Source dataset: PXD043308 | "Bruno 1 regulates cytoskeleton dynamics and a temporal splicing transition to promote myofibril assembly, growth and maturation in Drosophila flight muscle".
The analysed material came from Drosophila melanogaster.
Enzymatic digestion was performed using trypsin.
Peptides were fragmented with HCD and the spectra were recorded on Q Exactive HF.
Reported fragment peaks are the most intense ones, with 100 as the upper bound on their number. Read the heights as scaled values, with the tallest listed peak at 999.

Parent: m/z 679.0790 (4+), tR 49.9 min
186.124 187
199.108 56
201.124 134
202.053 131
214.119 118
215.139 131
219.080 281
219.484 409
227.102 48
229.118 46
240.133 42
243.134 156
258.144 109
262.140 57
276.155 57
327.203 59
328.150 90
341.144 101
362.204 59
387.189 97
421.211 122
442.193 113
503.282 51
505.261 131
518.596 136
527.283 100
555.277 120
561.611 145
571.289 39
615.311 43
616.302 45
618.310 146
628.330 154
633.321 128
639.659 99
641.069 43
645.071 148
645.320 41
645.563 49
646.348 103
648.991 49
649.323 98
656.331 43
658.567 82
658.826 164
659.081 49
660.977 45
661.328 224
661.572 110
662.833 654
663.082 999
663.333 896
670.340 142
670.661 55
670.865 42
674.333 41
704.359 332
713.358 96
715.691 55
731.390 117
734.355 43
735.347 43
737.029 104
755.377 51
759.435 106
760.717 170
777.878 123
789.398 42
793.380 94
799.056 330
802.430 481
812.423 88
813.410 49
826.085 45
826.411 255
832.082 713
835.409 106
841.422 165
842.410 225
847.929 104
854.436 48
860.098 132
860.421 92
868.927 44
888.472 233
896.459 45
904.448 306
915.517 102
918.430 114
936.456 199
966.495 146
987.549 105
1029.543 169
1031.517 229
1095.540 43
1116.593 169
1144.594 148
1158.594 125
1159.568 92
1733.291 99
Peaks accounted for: 276.155 [y_2]; 505.261 [y_4]; 633.321 [y_5]; 704.359 [y_6]; 841.422 [y_7]; 421.211 [y_7 2+]; 777.878 [y_13 2+]; 842.410 [y_14 2+]; 219.080 [b_2]; 670.661 [b_18 3+]; 737.029 [b_20 3+]; 258.144 [y_2-H2O]; 387.189 [y_3-NH3]; 615.311 [y_5-H2O]; 616.302 [y_5-NH3]; 826.411 [b_8-H2O]; 966.495 [b_10-CH4SO]; 1095.540 [b_11-CH4SO]; 663.082 [precursor-CH4SO 4+]; 663.333 [precursor-CH4SO 4+ iso1]
Putative IDs:
* AM[Oxidation]VDAARLADELRAEQ[Deamidated]DHAQTQEK: possible
* AM[Oxidation]VDAARLADELRAEQDHAQTQEK picked at isotope +1: possible
Measured neutral mass: 2712.287 Da